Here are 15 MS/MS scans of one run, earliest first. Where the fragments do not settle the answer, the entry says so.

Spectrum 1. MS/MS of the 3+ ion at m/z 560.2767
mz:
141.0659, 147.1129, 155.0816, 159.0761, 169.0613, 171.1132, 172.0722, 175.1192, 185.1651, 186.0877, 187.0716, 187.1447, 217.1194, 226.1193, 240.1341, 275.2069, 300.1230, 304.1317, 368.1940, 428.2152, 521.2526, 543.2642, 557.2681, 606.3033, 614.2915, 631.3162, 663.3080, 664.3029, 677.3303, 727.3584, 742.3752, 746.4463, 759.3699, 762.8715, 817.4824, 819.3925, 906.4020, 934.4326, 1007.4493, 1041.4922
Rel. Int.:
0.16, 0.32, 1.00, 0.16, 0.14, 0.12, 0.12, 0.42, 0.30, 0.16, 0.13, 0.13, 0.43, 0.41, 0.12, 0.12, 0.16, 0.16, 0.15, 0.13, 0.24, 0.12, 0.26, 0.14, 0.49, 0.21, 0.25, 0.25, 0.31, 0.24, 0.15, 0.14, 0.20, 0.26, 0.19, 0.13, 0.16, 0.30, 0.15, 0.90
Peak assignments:
| m/z | ion |
|---|---|
| 155.0816 | b2 |
| 159.0761 | int GE-28 |
| 169.0613 | int GE-18 |
| 171.1132 | int GL |
| 172.0722 | int NG |
| 175.1192 | y1 |
| 186.0877 | int AN |
| 187.0716 | int GE |
| 226.1193 | b3 |
| 428.2152 | int P(+15.99)GEK |
| 521.2526 | y10(2+) |
| 557.2681 | y5 |
| 606.3033 | y12(2+) |
| 614.2915 | y6 |
| 727.3584 | y15(2+) |
| 742.3752 | y7 |
| 762.8715 | y16(2+) |
| 1041.4922 | y10 |
Top candidate: GPAGANGLP(+15.99)GEKGPP(+15.99)GDR
How sure: outside chance
Lower-ranked matches: nothing close

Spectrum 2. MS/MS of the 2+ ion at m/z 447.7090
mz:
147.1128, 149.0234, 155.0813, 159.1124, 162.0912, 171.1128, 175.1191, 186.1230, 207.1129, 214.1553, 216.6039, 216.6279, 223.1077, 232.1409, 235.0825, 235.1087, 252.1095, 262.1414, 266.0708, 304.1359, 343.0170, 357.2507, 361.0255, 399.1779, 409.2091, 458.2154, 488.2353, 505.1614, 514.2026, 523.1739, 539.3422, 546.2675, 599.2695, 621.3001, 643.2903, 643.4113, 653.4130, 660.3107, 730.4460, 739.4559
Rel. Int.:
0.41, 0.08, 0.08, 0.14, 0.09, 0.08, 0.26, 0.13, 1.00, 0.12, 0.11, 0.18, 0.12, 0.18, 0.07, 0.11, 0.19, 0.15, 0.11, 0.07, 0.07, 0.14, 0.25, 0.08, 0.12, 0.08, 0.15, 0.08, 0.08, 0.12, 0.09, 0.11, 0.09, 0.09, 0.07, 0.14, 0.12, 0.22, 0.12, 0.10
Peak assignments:
| m/z | ion |
|---|---|
| 147.1128 | y1 |
| 207.1129 | a2 |
| 235.1087 | b2 |
| 262.1414 | y2 |
| 399.1779 | int FNH |
| 409.2091 | y3 |
| 514.2026 | int NHFD |
| 546.2675 | y4 |
| 643.2903 | y5-17 |
| 660.3107 | y5 |
Top candidate: SFNHFDK
How sure: secure
Lower-ranked matches: nothing close
PTMs: none
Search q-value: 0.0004

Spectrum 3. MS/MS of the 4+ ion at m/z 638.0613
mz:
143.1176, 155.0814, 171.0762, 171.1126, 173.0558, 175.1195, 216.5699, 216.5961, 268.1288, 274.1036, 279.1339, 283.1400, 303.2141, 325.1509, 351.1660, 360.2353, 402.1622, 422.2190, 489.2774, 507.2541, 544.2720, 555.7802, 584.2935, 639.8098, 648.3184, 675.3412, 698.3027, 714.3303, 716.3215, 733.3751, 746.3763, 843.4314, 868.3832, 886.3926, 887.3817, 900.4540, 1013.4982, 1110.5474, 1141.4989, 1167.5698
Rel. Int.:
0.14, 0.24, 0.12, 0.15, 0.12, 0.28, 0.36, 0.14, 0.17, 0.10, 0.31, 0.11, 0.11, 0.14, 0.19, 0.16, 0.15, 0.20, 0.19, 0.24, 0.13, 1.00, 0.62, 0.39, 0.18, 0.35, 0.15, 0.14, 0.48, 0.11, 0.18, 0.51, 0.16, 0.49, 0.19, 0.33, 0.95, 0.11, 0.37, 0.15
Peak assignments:
| m/z | ion |
|---|---|
| 143.1176 | int GI-28 |
| 155.0814 | int GP |
| 171.0762 | int P(+15.99)G |
| 171.1126 | int GI |
| 173.0558 | b2 |
| 175.1195 | y1 |
| 268.1288 | int P(+15.99)GP |
| 274.1036 | b3 |
| 283.1400 | int QGP |
| 303.2141 | y2 |
| 325.1509 | int GPP(+15.99)G |
| 360.2353 | y3 |
| 402.1622 | b5 |
| 422.2190 | y8(2+) |
| 489.2774 | y4 |
| 507.2541 | y10(2+) |
| 555.7802 | y11(2+) |
| 584.2935 | y12(2+) |
| 639.8098 | y13-17(2+) |
| 648.3184 | y13(2+) |
| 675.3412 | y6 |
| 716.3215 | b8 |
| 733.3751 | y15(2+) |
| 746.3763 | y7 |
| 843.4314 | y8 |
| 868.3832 | b10-18 |
| 886.3926 | b10 |
| 900.4540 | y9 |
| 1013.4982 | y10 |
| 1110.5474 | y11 |
| 1167.5698 | y12 |
Top candidate: GDTGAKGEP(+15.99)GPTGIQGPP(+15.99)GPAGEEGKR
How sure: favoured
Lower-ranked matches: nothing close

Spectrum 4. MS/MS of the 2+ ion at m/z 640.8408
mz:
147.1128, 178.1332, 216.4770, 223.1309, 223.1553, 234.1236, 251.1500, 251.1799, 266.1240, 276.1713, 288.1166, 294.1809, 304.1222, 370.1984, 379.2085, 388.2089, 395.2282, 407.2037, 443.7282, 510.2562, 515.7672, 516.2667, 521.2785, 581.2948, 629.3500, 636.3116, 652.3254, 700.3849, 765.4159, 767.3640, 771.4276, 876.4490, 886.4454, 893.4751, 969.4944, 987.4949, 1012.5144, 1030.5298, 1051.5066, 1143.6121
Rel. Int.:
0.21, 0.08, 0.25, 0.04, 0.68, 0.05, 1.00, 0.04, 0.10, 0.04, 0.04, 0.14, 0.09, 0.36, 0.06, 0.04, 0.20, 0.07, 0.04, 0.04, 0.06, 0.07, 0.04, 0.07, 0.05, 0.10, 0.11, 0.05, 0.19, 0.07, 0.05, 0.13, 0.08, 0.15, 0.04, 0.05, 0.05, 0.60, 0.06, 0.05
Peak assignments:
| m/z | ion |
|---|---|
| 147.1128 | y1 |
| 223.1553 | a2 |
| 251.1500 | b2 |
| 266.1240 | int HQ |
| 276.1713 | y2-18 |
| 288.1166 | int ADT |
| 294.1809 | y2 |
| 370.1984 | b3-18 |
| 379.2085 | int LHQ |
| 388.2089 | b3 |
| 395.2282 | y3 |
| 443.7282 | b8(2+) |
| 510.2562 | y4 |
| 515.7672 | y9(2+) |
| 516.2667 | b4 |
| 581.2948 | y5 |
| 629.3500 | b5 |
| 652.3254 | y6 |
| 700.3849 | b6 |
| 765.4159 | y7 |
| 771.4276 | b7 |
| 876.4490 | y8-17 |
| 886.4454 | b8 |
| 893.4751 | y8 |
| 969.4944 | b9-18 |
| 987.4949 | b9 |
| 1012.5144 | y9-18 |
| 1030.5298 | y9 |
| 1143.6121 | y10 |
Top candidate: HLHQLAADTFK
How sure: secure
Lower-ranked matches: nothing close
PTMs: none
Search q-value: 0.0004

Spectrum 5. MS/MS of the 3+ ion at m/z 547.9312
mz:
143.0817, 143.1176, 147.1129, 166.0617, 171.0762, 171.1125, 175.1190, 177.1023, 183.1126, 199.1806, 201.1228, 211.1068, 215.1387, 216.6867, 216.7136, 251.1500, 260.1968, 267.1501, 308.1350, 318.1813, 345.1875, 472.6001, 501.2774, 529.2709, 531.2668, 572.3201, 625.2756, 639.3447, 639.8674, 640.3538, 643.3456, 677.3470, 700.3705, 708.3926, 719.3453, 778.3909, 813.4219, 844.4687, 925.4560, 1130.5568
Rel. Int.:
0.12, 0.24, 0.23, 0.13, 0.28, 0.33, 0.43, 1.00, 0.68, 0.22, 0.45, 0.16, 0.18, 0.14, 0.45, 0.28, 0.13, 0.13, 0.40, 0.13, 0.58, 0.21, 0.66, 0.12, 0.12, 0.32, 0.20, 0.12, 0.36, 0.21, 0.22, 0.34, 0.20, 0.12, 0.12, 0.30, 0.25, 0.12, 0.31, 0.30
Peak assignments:
| m/z | ion |
|---|---|
| 175.1190 | y1 |
| 177.1023 | a2 |
| 308.1350 | int P(+15.99)GH |
| 345.1875 | y3 |
| 501.2774 | y5 |
| 572.3201 | y6 |
| 625.2756 | b6 |
| 643.3456 | y7 |
| 700.3705 | y8 |
| 719.3453 | y15(2+) |
| 813.4219 | y9 |
| 1130.5568 | y12 |
Top candidate: GFP(+15.99)GHP(+15.99)GFP(+15.99)GAAGVP(+15.99)GR
How sure: favoured
Lower-ranked matches: nothing close

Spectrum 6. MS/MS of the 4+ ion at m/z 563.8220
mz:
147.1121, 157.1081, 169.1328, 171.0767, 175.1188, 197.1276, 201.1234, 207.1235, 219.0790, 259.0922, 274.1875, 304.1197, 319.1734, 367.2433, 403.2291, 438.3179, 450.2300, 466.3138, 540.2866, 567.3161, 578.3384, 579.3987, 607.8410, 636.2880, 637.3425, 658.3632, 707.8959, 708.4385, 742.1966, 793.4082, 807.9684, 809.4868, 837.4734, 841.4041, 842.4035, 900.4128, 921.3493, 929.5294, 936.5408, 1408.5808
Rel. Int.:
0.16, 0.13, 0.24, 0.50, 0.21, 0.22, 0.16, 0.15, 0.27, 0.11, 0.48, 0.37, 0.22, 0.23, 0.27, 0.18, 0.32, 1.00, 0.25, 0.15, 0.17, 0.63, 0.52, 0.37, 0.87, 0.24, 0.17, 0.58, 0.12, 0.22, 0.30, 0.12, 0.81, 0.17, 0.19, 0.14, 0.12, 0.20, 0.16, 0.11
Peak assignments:
| m/z | ion |
|---|---|
| 157.1081 | y1-18 |
| 169.1328 | int PV-28 |
| 175.1188 | y1 |
| 197.1276 | int PV |
| 201.1234 | int VT |
| 259.0922 | int EE |
| 274.1875 | y2 |
| 319.1734 | y5(2+) |
| 367.2433 | b3 |
| 403.2291 | y3 |
| 438.3179 | a4 |
| 466.3138 | b4 |
| 540.2866 | y4 |
| 578.3384 | int PRPVQ |
| 579.3987 | b5 |
| 607.8410 | y10(2+) |
| 637.3425 | y5 |
| 658.3632 | y11(2+) |
| 707.8959 | y12(2+) |
| 708.4385 | b6 |
| 807.9684 | b14(2+) |
| 809.4868 | a7 |
| 837.4734 | b7 |
| 936.5408 | b8 |
Top candidate: RPLVIEEVTPRPVQPHEVR isolated at M+1
How sure: secure
Lower-ranked matches: nothing close
PTMs: none
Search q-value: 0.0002

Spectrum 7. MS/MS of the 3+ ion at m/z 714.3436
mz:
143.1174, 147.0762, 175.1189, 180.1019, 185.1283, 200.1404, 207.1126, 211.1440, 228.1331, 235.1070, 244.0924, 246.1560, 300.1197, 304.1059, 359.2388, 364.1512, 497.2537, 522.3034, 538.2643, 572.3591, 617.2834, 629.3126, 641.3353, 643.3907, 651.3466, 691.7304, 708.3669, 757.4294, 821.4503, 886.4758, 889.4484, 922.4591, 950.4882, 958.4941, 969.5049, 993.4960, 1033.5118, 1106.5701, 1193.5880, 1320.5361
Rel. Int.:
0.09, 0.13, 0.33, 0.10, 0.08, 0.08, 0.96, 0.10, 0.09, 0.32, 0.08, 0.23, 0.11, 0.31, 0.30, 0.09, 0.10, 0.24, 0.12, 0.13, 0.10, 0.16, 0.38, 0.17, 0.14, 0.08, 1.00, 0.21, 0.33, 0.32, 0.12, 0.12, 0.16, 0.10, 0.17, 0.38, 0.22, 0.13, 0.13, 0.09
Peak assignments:
| m/z | ion |
|---|---|
| 175.1189 | y1 |
| 185.1283 | int LA |
| 200.1404 | int NL-28 |
| 207.1126 | a2 |
| 228.1331 | int NL |
| 235.1070 | b2 |
| 244.0924 | int EN |
| 246.1560 | y2 |
| 359.2388 | y3 |
| 364.1512 | b3 |
| 522.3034 | y4 |
| 651.3466 | y5 |
| 708.3669 | y6 |
| 821.4503 | y7 |
| 889.4484 | y15(2+) |
| 950.4882 | y8 |
| 1193.5880 | y10 |
Top candidate: AYENLNDKDQELGEYLAR
How sure: secure
Lower-ranked matches: nothing close
PTMs: none
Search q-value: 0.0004

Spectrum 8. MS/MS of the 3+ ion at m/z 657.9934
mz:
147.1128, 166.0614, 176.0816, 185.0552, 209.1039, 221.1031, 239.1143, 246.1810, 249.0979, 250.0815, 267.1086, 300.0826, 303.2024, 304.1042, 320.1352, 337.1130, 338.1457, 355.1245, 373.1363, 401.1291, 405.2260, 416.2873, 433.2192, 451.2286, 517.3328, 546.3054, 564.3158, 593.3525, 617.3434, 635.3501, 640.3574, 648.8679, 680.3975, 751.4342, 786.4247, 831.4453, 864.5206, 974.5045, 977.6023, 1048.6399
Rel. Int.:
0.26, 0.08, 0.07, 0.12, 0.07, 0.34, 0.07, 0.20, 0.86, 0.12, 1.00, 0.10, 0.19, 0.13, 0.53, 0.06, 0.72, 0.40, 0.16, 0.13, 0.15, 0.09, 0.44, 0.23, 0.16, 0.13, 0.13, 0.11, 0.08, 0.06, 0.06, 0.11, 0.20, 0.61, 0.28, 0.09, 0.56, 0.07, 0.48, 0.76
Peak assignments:
| m/z | ion |
|---|---|
| 147.1128 | y1 |
| 185.0552 | b2 |
| 246.1810 | y2 |
| 300.0826 | b3 |
| 373.1363 | a4 |
| 401.1291 | b4 |
| 786.4247 | y13(2+) |
| 831.4453 | y7 |
Top candidate: SD(-18.01)DTPNRPYLDEDLLVK
How sure: outside chance
Lower-ranked matches: S(-18.01)DDTPNRPYLDEDLLVK [outside chance]; SDD(-18.01)TPNRPYLDEDLLVK [outside chance]
The fragments leave the site open.

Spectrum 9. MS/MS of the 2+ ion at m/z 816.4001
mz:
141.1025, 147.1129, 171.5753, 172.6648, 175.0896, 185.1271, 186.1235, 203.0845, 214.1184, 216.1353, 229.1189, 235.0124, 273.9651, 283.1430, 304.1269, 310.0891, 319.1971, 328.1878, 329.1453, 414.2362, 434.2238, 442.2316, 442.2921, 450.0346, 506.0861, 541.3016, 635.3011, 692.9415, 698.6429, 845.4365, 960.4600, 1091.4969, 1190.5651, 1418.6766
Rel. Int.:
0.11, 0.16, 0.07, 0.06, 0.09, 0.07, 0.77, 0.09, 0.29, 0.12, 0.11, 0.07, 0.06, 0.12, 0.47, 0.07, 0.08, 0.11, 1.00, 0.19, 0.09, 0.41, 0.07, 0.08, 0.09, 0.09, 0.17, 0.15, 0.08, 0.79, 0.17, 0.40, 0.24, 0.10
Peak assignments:
| m/z | ion |
|---|---|
| 147.1129 | y1 |
| 186.1235 | a2 |
| 214.1184 | b2 |
| 229.1189 | int DI |
| 319.1971 | y3 |
| 328.1878 | int VDI |
| 329.1453 | b3 |
| 414.2362 | a4 |
| 434.2238 | y4 |
| 442.2316 | b4 |
| 541.3016 | b5 |
| 635.3011 | y7 |
| 845.4365 | y9 |
| 960.4600 | y10 |
| 1091.4969 | y11 |
| 1190.5651 | y12 |
| 1418.6766 | y14 |
Top candidate: (+57.02)-GVDIVMDPLGGSDTAK
How sure: favoured
Lower-ranked matches: nothing close

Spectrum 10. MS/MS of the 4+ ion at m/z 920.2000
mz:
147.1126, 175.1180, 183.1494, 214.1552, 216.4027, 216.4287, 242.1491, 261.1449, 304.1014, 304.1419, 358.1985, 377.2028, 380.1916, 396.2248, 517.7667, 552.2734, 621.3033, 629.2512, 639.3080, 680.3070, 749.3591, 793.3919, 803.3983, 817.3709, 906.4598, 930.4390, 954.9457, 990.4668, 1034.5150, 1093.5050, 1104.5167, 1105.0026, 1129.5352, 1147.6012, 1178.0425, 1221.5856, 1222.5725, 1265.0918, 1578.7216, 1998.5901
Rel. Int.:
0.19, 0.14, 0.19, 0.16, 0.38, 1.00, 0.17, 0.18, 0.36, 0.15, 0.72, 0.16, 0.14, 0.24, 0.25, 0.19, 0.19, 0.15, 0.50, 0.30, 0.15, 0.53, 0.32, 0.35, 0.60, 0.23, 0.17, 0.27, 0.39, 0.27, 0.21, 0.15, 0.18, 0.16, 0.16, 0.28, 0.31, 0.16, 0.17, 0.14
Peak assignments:
| m/z | ion |
|---|---|
| 147.1126 | y1 |
| 214.1552 | int IQ-28 |
| 242.1491 | int IQ |
| 377.2028 | y3 |
| 380.1916 | b3 |
| 396.2248 | int PGIQ |
| 517.7667 | b10(2+) |
| 552.2734 | b5 |
| 621.3033 | b6-18 |
| 639.3080 | b6 |
| 680.3070 | y6 |
| 793.3919 | b8 |
| 817.3709 | y7 |
| 906.4598 | b9 |
| 930.4390 | y8 |
| 1034.5150 | b10 |
| 1093.5050 | y9 |
| 1104.5167 | y20(2+) |
| 1147.6012 | b11 |
| 1178.0425 | y21(2+) |
| 1221.5856 | y10 |
| 1265.0918 | y23(2+) |
| 1578.7216 | y14 |
Top candidate: LEHTASPGIQISSFTQADLTSGNVQYIHSSETEK isolated at M+2
How sure: secure
Lower-ranked matches: nothing close
PTMs: none
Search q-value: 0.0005

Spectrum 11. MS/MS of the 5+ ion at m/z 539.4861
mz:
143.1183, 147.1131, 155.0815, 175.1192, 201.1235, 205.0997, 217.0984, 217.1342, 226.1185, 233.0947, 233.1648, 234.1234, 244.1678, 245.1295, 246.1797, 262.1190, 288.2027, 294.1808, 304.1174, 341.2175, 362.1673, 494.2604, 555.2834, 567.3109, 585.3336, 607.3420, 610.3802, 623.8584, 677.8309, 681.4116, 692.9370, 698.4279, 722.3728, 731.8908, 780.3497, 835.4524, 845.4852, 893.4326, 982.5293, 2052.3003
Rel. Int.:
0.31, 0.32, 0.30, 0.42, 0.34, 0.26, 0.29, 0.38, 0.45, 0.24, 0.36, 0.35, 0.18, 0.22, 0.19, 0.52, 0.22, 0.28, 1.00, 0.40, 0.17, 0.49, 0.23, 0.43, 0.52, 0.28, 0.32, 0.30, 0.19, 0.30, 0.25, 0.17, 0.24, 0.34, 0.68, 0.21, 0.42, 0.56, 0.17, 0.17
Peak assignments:
| m/z | ion |
|---|---|
| 143.1183 | a2 |
| 175.1192 | y1 |
| 226.1185 | int PGA |
| 288.2027 | y2 |
| 341.2175 | y5(2+) |
| 567.3109 | y9(2+) |
| 610.3802 | y4 |
| 623.8584 | y10(2+) |
| 681.4116 | y5 |
| 731.8908 | y12(2+) |
| 780.3497 | b7 |
| 893.4326 | b8 |
Top candidate: AVEHLDDLPGALSELSDLHAH(+57.02)KLR
How sure: outside chance
Lower-ranked matches: AVEHLDDLPGALSELSDLHAHK(+57.02)LR [outside chance]
The fragments leave the site open.

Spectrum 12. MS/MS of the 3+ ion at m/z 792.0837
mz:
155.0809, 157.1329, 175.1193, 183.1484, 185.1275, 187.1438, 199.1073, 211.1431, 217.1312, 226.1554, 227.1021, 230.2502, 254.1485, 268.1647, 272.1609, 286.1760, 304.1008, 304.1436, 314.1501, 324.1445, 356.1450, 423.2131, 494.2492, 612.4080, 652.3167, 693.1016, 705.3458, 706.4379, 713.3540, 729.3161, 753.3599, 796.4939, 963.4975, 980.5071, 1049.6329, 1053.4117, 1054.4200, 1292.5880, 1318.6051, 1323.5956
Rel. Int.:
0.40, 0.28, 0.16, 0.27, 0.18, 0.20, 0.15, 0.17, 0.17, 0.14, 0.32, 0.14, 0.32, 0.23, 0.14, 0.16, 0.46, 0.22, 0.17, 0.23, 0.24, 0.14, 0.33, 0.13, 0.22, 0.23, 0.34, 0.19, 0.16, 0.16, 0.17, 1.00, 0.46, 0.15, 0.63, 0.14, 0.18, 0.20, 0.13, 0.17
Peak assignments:
| m/z | ion |
|---|---|
| 254.1485 | int PGV |
| 268.1647 | int VAP |
| 324.1445 | b2 |
| 423.2131 | b3 |
| 494.2492 | b4 |
| 612.4080 | y6 |
| 705.3458 | b7 |
| 796.4939 | y8 |
| 1049.6329 | y11 |
Top candidate: HWVAPGGPFSADTPGVPSPIAALK isolated at M+2
How sure: probable
Lower-ranked matches: nothing close
PTMs: none
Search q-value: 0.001

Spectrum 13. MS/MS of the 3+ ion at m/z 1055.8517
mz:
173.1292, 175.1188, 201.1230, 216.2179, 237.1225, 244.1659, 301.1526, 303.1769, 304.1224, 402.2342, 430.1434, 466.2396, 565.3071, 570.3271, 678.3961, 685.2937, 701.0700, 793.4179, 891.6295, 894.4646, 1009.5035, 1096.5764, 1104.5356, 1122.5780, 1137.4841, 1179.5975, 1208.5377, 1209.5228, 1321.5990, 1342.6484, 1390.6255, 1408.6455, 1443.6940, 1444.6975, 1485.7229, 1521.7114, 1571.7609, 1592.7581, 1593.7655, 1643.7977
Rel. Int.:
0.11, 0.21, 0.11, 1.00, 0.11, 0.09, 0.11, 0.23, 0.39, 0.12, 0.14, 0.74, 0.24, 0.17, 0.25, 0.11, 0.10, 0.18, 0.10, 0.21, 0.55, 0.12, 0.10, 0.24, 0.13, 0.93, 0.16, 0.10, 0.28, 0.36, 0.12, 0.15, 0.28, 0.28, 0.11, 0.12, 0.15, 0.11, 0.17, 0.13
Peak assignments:
| m/z | ion |
|---|---|
| 173.1292 | int LS-28 |
| 175.1188 | y1 |
| 201.1230 | int LS |
| 303.1769 | y2 |
| 466.2396 | y3 |
| 565.3071 | y4 |
| 678.3961 | y5 |
| 793.4179 | y6 |
| 894.4646 | y7 |
| 1009.5035 | y8 |
| 1122.5780 | y9 |
| 1137.4841 | b9 |
| 1179.5975 | y10 |
| 1208.5377 | b10 |
| 1321.5990 | b11 |
| 1342.6484 | y11 |
| 1390.6255 | b12-18 |
| 1408.6455 | b12 |
| 1443.6940 | y12 |
| 1444.6975 | y12+i |
| 1521.7114 | b13 |
| 1571.7609 | y13 |
| 1592.7581 | b14 |
| 1593.7655 | b14+i |
Top candidate: KIESEEYEEALSLAQTYGLDTDLVYQR isolated at M+2
How sure: secure
Lower-ranked matches: nothing close
PTMs: none
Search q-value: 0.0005

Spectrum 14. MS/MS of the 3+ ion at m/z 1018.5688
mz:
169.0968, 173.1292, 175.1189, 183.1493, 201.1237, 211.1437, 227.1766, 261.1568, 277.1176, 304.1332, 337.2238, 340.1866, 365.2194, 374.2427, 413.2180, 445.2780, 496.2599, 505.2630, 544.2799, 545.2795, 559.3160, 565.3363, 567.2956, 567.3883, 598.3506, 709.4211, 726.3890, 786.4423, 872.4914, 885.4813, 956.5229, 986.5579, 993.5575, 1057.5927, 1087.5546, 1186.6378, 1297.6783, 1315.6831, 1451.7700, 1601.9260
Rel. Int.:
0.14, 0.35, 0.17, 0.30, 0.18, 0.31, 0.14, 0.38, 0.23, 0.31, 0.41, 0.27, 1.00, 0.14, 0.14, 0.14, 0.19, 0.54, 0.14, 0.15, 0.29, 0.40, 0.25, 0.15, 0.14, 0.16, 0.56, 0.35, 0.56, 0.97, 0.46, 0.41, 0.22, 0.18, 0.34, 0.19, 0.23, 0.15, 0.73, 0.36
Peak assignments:
| m/z | ion |
|---|---|
| 175.1189 | y1 |
| 227.1766 | b2 |
| 365.2194 | int PGPI |
| 496.2599 | int PGPIM |
| 544.2799 | y10(2+) |
| 567.2956 | int PGPIMA |
| 567.3883 | b6 |
| 726.3890 | y14(2+) |
| 885.4813 | y8 |
| 956.5229 | y9 |
| 1087.5546 | y10 |
| 1297.6783 | y12 |
| 1451.7700 | y14 |
| 1601.9260 | b15 |
Top candidate: LIVAGLYPKPTLTAYPGPIMAPGESLNLR isolated at M+1
How sure: probable
Lower-ranked matches: nothing close
PTMs: none
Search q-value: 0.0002

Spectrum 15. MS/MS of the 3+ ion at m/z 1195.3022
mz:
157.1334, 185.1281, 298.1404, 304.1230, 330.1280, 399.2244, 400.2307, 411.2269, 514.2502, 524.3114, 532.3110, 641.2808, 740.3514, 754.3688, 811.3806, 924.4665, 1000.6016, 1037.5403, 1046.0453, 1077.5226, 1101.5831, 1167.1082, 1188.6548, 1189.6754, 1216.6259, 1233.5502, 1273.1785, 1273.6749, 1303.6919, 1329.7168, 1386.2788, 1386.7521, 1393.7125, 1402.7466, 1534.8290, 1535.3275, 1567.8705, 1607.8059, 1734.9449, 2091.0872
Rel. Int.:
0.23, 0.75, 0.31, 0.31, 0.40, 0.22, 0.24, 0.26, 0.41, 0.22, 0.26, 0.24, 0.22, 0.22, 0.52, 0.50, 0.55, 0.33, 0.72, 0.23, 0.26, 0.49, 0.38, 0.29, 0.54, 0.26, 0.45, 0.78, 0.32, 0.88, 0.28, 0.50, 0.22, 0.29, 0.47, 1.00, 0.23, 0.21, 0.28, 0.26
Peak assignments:
| m/z | ion |
|---|---|
| 157.1334 | a2 |
| 185.1281 | b2 |
| 298.1404 | int PEA |
| 330.1280 | int VDD |
| 399.2244 | b4 |
| 411.2269 | int PEAI |
| 514.2502 | b5 |
| 524.3114 | int PEAIL |
| 740.3514 | b7 |
| 811.3806 | b8 |
| 924.4665 | b9 |
| 1000.6016 | y9 |
| 1037.5403 | b10 |
| 1046.0453 | y20(2+) |
| 1101.5831 | y21-17(2+) |
| 1167.1082 | y22(2+) |
| 1188.6548 | y11 |
| 1216.6259 | y23(2+) |
| 1273.1785 | y24(2+) |
| 1273.6749 | y24(2+)+i |
| 1303.6919 | y12 |
| 1329.7168 | y25(2+) |
| 1386.2788 | y26(2+) |
| 1402.7466 | y13 |
| 1534.8290 | y29(2+) |
| 1535.3275 | y29(2+)+i |
| 1734.9449 | y16 |
| 2091.0872 | y20 |
Top candidate: LAVDDPEAILLVNQPGSDGFKVDSTPLFQVALGR isolated at M+2
How sure: probable
Lower-ranked matches: nothing close
PTMs: none
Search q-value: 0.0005

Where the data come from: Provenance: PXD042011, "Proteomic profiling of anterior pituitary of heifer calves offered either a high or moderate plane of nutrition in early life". Biological source: Bos taurus. Recorded for this sample: material: anterior pituitary; time: 21 weeks of age. The proteins had been digested by trypsin. Data were collected with HCD fragmentation on Q Exactive HF.